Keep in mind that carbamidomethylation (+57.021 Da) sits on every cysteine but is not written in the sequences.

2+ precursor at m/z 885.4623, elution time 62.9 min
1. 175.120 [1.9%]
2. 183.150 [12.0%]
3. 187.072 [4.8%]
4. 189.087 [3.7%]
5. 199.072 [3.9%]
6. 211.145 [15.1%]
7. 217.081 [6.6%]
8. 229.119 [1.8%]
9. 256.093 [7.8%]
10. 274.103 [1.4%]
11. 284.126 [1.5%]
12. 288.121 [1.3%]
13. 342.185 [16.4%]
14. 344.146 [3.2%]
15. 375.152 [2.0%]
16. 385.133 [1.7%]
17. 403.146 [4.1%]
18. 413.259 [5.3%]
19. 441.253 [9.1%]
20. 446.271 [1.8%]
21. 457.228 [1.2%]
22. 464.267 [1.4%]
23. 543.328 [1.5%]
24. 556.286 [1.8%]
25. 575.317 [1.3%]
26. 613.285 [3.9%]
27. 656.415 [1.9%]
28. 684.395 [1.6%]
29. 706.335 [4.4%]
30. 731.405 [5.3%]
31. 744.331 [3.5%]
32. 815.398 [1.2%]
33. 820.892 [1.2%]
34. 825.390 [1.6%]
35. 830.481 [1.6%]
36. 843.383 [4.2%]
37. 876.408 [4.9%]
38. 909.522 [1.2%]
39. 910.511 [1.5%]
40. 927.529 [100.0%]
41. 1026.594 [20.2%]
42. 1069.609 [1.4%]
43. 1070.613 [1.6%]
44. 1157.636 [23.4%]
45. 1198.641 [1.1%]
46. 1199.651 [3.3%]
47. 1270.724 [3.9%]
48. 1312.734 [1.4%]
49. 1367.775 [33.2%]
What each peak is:
| m/z | ion |
|---|---|
| 175.12 | y1 +R |
| 446.27 | y4 +TLG |
| 575.32 | y5 +E |
| 731.41 | y7 +GV |
| 830.48 | y8 +V |
| 927.53 | y9 +P |
| 464.27 | y9²⁺ |
| 1026.59 | y10 +V |
| 1157.64 | y11 +M |
| 1270.72 | y12 +I |
| 1367.78 | y13 +P |
| 684.40 | y13²⁺ |
| 217.08 | b2 +DT |
| 274.10 | b3 +G |
| 403.15 | b4 +E |
| 613.29 | b6 +PI |
| 744.33 | b7 +M |
| 909.52 | y9-H2O |
| 910.51 | y9-NH3 |
| 199.07 | b2-H2O |
| 256.09 | b3-H2O |
| 385.13 | b4-H2O |
| 825.39 | b8-H2O |
| 189.09 | a2 |
| 375.15 | a4 |
| 183.15 | internal-PI-CO |
| 187.07 | internal-GE |
| 211.15 | internal-PI |
| 229.12 | internal-VE |
| 284.13 | internal-GEP |
| 288.12 | internal-TGE |
| 342.19 | internal-PIM |
| 441.25 | internal-PIMV |
Putative peptide: DTGEPIMVPVGVETLGR (prob. 0.99)
PTMs: none | Calculated monoisotopic mass: 1768.9029 Da | Precursor mass error: +4.0 ppm | Explained intensity: 88% | Backbone bonds with an ion: 12 of 16 | Organism: Brucella abortus

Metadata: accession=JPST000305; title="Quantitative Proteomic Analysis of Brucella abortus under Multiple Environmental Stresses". The sample is from Brucella abortus. Recorded for this sample: strain: 104-M; material: cells. Digestion protease: trypsin. Measurements were performed with Q Exactive as the instrument.